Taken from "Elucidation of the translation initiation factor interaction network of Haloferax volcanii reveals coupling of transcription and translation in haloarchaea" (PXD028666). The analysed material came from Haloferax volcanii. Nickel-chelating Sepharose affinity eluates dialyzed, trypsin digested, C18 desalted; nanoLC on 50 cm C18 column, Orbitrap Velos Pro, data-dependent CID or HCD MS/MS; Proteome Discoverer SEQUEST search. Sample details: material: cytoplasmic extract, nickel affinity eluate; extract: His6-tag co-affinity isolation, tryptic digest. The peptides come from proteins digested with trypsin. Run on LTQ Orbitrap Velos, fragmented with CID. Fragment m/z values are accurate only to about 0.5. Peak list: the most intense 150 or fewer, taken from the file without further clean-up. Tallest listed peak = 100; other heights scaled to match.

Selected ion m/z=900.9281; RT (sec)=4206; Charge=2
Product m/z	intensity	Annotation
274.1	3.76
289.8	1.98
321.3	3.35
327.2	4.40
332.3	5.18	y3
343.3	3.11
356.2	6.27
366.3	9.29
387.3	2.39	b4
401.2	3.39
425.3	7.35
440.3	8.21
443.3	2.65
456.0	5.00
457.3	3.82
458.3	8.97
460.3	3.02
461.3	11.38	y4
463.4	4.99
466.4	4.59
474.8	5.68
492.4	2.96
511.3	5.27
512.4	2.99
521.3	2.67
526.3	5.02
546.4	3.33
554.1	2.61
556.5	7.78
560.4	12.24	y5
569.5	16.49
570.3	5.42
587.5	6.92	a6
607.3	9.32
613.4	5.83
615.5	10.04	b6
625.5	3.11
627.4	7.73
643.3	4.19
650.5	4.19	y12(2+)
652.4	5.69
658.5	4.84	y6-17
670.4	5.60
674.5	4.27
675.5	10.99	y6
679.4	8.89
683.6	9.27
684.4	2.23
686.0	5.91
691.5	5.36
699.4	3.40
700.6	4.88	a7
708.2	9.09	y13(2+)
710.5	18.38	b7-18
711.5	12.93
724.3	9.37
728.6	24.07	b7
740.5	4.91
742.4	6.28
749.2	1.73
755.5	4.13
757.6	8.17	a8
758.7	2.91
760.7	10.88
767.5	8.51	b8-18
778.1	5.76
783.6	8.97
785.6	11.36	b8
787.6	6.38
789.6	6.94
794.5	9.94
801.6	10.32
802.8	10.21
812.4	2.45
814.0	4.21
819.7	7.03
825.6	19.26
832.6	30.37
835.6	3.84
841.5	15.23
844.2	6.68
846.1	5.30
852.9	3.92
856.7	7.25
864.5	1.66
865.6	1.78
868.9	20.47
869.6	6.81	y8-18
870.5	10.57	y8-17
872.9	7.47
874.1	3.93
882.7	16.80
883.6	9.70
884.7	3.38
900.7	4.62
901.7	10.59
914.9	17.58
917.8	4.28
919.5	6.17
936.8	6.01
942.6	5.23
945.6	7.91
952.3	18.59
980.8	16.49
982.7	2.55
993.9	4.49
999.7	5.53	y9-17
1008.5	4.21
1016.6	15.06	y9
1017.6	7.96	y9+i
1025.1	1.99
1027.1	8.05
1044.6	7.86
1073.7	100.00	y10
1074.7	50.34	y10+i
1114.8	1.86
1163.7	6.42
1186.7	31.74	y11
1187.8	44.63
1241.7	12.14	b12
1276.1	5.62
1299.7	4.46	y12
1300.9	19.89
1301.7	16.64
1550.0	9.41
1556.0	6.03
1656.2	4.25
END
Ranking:
  ITGDDIIGEPDDVENAK (99%)
Mods: none
Cleavages seen: 9 of 16
Precursor neutral mass: 1799.842 Da
Residues the ladder does not order: I1-D4, E9-D11, N15-K17